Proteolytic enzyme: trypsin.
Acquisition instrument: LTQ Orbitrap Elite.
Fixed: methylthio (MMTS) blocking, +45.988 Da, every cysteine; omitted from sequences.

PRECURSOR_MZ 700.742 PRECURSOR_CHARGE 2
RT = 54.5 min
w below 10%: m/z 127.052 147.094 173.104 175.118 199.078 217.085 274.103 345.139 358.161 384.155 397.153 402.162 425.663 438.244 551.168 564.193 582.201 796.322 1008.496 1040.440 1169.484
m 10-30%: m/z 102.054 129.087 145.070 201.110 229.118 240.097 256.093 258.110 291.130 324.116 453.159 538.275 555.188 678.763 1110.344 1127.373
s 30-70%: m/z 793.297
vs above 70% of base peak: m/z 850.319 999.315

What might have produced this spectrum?
1) GSEQCGPNEECR (almost certain)

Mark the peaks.
175.118 y1
324.116 y2
453.159 y3
582.201 y4
793.297 y6
397.153 y6^2
850.319 y7
425.663 y7^2
999.315 y8
1127.373 y9
564.193 y9^2
274.103 b3
402.162 b4
1110.344 y9-NH3
555.188 y9-H2O^2
127.052 b2-H2O
256.093 b3-H2O
384.155 b4-H2O
240.097 int(EQ-H2O)
258.110 int(EQ)
345.139 int(SEQ)
102.054 immonium E